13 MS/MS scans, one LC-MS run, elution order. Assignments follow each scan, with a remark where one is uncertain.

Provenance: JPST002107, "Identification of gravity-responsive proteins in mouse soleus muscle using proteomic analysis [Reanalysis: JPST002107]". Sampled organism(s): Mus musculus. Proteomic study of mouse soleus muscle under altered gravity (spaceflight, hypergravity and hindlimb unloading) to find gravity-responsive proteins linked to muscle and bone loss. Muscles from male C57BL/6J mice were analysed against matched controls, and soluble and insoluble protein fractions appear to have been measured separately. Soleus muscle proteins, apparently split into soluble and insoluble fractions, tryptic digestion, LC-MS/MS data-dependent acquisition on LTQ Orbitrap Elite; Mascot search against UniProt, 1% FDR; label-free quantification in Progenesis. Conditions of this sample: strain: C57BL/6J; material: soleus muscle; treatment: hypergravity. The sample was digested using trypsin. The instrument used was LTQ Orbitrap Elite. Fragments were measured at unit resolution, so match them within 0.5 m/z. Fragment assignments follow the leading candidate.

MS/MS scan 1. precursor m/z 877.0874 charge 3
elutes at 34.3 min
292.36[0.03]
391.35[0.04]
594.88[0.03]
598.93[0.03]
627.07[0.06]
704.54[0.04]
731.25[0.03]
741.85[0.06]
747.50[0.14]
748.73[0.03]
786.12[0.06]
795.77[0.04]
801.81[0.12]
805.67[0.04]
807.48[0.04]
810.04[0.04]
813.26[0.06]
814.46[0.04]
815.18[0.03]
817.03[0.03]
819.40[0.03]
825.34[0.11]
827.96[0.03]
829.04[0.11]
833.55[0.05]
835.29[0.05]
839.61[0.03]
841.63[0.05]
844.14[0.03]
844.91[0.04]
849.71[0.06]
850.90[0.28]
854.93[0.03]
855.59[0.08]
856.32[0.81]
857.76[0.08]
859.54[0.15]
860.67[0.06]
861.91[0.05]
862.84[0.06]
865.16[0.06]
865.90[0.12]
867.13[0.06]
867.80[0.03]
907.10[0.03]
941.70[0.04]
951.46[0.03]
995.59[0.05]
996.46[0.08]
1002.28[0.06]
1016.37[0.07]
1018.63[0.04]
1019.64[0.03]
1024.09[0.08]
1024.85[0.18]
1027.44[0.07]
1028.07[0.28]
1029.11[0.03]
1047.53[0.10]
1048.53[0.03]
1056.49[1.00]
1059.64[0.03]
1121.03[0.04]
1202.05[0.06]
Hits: no confident match

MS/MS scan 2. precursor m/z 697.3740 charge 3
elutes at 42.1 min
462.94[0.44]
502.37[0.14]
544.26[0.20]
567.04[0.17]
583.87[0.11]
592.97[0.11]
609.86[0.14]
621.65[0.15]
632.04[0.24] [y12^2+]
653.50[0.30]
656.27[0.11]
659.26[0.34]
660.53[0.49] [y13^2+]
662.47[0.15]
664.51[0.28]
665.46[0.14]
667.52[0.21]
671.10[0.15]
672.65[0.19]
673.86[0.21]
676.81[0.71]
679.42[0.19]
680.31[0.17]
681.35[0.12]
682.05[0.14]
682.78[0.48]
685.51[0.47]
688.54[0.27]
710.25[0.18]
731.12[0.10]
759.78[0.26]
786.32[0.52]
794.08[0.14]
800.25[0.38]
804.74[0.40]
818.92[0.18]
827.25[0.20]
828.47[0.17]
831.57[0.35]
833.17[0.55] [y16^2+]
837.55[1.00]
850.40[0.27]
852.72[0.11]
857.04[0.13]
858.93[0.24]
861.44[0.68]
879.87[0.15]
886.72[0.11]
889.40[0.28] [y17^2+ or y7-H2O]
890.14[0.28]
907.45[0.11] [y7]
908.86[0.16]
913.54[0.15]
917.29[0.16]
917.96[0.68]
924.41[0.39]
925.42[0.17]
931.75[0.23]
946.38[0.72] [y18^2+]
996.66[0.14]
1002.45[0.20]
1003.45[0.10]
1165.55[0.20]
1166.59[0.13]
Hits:
1) AKIIFVVGGPGSGK[Carbamidomethyl]GTQC[Carbamidomethyl]EK (prob. 0.20)
2) AKIIFVVGGPGSGKGTQC[Carbamidomethyl]E[Carbamidomethyl]K (prob. 0.20)
3) [Carbamidomethyl]-AKIIFVVGGPGSGKGTQC[Carbamidomethyl]EK (prob. 0.10)
4) AK[Carbamidomethyl]IIFVVGGPGSGKGTQC[Carbamidomethyl]EK (prob. 0.10)
The site of the modification is ambiguous.

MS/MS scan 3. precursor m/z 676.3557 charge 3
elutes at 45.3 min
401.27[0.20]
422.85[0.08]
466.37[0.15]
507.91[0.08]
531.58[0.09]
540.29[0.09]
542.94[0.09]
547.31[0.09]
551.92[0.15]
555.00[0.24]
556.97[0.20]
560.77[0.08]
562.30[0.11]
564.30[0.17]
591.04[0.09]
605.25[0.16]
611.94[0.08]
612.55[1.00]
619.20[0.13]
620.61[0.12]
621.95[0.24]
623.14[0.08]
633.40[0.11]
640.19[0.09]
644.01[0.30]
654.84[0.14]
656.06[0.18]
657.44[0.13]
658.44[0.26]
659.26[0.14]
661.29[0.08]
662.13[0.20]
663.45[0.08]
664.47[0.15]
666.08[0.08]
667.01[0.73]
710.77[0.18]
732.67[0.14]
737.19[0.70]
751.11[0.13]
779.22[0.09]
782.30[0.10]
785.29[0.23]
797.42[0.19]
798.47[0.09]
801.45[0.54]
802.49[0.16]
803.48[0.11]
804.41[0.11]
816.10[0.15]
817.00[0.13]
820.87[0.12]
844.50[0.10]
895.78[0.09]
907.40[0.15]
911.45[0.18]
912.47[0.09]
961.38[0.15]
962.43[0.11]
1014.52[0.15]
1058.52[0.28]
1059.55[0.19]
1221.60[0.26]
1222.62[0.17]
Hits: not identified

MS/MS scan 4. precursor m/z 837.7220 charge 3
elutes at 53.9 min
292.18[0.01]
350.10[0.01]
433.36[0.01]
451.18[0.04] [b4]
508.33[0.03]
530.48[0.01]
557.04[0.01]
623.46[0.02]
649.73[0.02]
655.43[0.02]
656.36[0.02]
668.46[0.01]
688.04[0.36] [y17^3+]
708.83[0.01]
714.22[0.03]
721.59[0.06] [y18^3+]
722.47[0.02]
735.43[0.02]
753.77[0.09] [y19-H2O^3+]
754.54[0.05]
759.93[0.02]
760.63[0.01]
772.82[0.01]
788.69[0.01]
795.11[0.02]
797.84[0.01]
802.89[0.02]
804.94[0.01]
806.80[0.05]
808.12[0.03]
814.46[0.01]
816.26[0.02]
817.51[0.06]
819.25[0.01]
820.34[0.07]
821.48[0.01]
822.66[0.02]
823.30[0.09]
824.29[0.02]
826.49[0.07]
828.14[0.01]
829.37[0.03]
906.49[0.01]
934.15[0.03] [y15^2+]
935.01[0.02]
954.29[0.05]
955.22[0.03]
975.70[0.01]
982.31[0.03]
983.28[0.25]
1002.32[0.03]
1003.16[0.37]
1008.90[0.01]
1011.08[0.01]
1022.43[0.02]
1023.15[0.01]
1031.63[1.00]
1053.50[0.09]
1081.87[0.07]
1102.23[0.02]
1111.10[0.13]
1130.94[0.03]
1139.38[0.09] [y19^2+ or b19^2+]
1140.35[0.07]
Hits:
1) SFDTPPPPMDEK[Carbamidomethyl]HNYYTSISK (prob. 0.10)
2) SFDTPPPPMDEKH[Carbamidomethyl]NYYTSISK (prob. 0.05)
3) SFDTPPPPMDE[Carbamidomethyl]KHNYYTSISK (prob. 0.05)
4) SFDTPPPPM[Carbamidomethyl]DEKHNYYTSISK (prob. 0.05)
The site of the modification is ambiguous.

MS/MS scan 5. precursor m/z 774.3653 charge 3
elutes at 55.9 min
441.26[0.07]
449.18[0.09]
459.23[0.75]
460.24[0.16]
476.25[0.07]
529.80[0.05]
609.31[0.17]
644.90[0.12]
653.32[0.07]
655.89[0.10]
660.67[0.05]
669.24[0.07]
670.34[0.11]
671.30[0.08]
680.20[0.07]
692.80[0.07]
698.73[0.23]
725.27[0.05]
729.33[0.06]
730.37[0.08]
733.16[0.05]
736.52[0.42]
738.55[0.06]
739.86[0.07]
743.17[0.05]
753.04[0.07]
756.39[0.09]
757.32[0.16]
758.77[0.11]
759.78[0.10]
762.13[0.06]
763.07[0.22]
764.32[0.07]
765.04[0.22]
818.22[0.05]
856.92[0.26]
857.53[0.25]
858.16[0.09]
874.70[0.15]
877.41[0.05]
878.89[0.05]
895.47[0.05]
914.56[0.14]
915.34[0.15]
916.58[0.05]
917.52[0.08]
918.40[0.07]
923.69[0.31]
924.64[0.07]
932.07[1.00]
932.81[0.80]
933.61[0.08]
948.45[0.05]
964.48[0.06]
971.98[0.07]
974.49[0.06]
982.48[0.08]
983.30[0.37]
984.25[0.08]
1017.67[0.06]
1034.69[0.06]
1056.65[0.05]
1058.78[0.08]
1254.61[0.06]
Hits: no confident match

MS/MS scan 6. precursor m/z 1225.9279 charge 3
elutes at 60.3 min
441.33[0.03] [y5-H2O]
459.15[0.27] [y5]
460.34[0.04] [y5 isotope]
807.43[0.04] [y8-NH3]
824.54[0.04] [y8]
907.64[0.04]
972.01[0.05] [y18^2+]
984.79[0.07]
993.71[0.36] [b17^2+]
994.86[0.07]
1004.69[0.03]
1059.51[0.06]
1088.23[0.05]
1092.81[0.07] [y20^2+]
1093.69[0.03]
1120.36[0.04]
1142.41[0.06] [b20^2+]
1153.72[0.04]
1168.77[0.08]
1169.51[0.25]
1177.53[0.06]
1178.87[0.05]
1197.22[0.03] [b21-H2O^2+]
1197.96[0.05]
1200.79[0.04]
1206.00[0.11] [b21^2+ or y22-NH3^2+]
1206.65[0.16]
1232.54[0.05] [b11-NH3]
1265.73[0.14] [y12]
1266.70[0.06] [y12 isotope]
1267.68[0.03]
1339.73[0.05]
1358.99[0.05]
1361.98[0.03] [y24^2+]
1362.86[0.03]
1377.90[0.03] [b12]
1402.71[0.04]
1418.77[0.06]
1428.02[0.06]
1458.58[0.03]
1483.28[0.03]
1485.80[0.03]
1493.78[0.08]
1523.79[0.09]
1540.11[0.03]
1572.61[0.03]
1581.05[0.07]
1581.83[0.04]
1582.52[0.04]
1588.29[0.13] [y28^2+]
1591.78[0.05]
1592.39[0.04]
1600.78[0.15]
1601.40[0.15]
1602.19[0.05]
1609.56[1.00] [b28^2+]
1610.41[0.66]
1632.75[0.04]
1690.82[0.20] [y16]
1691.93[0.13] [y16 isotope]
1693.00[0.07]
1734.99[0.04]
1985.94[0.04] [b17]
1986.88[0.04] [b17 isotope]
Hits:
1) GDNQSPIELH[Carbamidomethyl]TKDIKHDPSLQPWSASYDPGSAK (prob. 0.10)
2) GDNQSPIELHTK[Carbamidomethyl]DIKHDPSLQPWSASYDPGSAK (prob. 0.10)
3) GDNQSPIELHTKD[Carbamidomethyl]IKHDPSLQPWSASYDPGSAK (prob. 0.05)
4) GDNQSPIELHTKDIK[Carbamidomethyl]HDPSLQPWSASYDPGSAK (prob. 0.05)
The site of the modification is ambiguous.

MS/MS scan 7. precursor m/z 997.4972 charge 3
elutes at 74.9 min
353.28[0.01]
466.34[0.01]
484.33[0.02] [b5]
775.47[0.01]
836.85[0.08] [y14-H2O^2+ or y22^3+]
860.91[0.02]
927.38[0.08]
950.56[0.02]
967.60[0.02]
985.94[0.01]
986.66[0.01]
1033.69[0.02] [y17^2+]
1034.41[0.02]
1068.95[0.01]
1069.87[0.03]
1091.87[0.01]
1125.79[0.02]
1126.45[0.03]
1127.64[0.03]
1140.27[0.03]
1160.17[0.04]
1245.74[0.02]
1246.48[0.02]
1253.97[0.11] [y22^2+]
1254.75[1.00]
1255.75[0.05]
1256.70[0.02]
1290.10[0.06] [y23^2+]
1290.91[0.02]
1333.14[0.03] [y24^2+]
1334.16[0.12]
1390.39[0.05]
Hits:
1) VIISAPSADAPMFVMGVNH[Carbamidomethyl]EKYDNSLK (prob. 0.05)
2) VIISAPSADAPMFVMGVNHEK[Carbamidomethyl]YDNSLK (prob. 0.05)
3) VIISAPSADAPMFVM[Carbamidomethyl]GVNHEKYDNSLK (prob. 0.05)
4) VIISAPSADAPM[Carbamidomethyl]FVMGVNHEKYDNSLK (prob. 0.05)
The site of the modification is ambiguous.

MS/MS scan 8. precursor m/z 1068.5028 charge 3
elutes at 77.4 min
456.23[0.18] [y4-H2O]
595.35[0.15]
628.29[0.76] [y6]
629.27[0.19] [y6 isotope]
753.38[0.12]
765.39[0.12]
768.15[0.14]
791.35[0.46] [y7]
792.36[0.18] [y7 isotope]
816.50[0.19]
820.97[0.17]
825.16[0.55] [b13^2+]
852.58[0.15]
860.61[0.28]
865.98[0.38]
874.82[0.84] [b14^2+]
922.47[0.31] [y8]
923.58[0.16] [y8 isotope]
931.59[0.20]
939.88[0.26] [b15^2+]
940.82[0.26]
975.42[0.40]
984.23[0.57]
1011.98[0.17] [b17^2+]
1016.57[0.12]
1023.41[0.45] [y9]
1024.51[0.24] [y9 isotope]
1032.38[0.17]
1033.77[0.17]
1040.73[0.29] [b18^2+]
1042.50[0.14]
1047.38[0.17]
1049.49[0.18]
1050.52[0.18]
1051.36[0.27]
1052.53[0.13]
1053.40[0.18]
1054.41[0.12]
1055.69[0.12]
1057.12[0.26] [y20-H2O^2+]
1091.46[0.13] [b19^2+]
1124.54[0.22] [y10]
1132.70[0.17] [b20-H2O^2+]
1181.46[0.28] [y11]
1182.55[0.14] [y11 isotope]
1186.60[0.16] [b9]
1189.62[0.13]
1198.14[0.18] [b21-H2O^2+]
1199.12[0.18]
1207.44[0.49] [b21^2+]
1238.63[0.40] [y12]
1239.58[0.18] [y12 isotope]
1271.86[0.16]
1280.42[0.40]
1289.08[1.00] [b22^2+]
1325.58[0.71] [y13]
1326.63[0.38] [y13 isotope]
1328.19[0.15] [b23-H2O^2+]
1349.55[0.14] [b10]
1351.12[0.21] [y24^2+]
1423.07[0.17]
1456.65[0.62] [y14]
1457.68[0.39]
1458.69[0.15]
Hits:
1) C[Carbamidomethyl]DIDIRK[Carbamidomethyl]DLYANNVMSGGTTMYPGIADR (prob. 0.25)
2) C[Carbamidomethyl]DIDIRKD[Carbamidomethyl]LYANNVMSGGTTMYPGIADR (prob. 0.15)
3) C[Carbamidomethyl]DID[Carbamidomethyl]IRKDLYANNVMSGGTTMYPGIADR (prob. 0.10)
4) C[Carbamidomethyl]D[Carbamidomethyl]IDIRKDLYANNVMSGGTTMYPGIADR (prob. 0.10)
The site of the modification is ambiguous.

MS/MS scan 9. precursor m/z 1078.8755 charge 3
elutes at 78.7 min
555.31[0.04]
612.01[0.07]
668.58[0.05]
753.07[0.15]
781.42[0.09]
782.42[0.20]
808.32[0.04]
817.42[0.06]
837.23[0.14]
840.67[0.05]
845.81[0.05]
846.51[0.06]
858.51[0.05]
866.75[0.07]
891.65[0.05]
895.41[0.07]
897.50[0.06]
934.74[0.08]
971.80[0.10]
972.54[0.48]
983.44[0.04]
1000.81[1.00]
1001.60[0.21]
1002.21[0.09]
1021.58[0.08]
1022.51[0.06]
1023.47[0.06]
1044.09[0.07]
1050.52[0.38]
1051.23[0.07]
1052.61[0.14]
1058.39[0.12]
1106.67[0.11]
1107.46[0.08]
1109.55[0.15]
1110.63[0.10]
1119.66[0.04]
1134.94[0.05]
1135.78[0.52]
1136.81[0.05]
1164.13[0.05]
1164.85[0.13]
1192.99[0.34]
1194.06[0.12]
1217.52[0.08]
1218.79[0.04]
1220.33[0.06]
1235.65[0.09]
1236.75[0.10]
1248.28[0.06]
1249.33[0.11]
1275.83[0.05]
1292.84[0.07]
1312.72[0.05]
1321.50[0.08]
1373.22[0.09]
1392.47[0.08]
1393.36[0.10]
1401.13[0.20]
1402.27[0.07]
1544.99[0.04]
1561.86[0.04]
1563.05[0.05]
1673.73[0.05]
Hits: no reliable match

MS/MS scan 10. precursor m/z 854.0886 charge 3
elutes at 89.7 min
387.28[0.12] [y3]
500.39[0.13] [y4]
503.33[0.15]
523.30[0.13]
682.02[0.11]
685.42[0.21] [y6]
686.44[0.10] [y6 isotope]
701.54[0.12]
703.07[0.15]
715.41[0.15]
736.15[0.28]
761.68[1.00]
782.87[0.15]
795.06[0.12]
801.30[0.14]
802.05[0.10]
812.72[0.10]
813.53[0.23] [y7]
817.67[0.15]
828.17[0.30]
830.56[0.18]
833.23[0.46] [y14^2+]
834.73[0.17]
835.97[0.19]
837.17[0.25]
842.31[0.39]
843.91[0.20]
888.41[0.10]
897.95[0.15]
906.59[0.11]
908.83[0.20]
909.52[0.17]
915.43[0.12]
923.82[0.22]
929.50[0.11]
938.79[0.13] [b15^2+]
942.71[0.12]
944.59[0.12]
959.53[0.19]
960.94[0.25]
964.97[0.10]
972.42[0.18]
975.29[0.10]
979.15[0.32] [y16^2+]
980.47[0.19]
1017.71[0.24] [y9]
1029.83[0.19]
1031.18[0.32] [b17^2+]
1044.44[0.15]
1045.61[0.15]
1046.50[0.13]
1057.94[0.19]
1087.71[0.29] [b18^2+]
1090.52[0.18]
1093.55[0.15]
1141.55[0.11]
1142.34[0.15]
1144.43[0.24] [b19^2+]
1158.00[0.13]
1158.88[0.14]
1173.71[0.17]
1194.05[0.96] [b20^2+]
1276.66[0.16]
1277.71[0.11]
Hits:
1) TNC[Carbamidomethyl]DLYEK[Carbamidomethyl]LGEYGFQNAILVR (prob. 0.30)
2) TNC[Carbamidomethyl]DLYEKLGE[Carbamidomethyl]YGFQNAILVR (prob. 0.25)
3) TNC[Carbamidomethyl]DLYE[Carbamidomethyl]KLGEYGFQNAILVR (prob. 0.10)
The site of the modification is ambiguous.

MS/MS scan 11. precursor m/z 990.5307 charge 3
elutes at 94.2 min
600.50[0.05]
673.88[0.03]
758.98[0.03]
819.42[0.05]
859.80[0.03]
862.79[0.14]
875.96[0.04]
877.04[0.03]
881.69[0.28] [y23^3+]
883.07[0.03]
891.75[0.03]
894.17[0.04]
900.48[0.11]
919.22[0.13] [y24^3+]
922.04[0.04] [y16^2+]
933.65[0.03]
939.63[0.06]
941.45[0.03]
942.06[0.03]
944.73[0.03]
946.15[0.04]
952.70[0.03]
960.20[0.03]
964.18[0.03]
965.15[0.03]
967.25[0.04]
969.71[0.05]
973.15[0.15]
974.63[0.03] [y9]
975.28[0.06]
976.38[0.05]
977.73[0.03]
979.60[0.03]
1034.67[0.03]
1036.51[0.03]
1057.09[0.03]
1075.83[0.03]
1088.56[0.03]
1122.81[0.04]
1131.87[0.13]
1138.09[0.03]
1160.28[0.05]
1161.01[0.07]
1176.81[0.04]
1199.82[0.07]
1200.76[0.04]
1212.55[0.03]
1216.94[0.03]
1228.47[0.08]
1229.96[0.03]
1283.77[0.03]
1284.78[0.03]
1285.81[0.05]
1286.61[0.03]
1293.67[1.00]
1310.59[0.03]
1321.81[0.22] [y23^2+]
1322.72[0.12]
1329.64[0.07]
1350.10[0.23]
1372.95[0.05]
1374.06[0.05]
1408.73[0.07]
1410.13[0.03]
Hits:
1) TIIPLISQC[Carbamidomethyl]TPK[Carbamidomethyl]VDFPQDQLATLTGR (prob. 0.20)
2) TIIPLISQC[Carbamidomethyl]TPKVD[Carbamidomethyl]FPQDQLATLTGR (prob. 0.10)
The site of the modification is ambiguous.

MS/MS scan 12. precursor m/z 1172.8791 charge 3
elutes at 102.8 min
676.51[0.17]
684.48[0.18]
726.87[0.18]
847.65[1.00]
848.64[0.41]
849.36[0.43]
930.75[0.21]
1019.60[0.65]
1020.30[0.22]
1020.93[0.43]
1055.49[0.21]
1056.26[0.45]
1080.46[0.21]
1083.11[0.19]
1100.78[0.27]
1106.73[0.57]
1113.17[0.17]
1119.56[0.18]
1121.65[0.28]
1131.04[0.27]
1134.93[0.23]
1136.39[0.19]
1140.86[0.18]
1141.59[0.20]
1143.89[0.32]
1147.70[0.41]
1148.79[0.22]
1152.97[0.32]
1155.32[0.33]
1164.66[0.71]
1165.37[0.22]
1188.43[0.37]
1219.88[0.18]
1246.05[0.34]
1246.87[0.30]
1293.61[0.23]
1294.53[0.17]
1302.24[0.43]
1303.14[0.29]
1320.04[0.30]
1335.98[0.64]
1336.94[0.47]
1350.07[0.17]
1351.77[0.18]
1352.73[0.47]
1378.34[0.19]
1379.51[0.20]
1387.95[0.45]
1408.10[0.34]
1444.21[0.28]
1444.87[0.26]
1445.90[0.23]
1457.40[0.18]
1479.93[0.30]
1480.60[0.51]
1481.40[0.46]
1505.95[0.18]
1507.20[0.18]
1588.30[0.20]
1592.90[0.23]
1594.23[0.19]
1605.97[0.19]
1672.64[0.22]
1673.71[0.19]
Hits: no peptide assigned

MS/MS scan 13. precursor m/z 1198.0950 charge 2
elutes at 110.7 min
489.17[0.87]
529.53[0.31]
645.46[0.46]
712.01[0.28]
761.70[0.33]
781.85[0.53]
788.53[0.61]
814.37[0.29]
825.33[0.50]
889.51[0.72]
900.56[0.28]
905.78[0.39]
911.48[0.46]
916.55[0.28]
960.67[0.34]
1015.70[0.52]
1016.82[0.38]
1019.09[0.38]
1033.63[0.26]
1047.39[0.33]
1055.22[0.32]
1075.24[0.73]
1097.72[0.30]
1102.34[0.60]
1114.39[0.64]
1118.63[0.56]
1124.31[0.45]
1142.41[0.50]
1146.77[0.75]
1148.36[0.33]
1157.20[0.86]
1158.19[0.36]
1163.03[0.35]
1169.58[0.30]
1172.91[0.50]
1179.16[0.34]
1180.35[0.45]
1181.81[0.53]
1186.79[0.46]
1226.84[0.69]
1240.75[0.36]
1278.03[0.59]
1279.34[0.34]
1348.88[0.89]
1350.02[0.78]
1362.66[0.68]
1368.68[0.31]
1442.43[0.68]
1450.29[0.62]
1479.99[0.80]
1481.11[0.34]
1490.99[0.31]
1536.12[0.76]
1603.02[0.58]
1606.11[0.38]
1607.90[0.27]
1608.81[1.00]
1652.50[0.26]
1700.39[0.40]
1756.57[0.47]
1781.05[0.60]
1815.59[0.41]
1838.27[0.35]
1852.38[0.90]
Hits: unassigned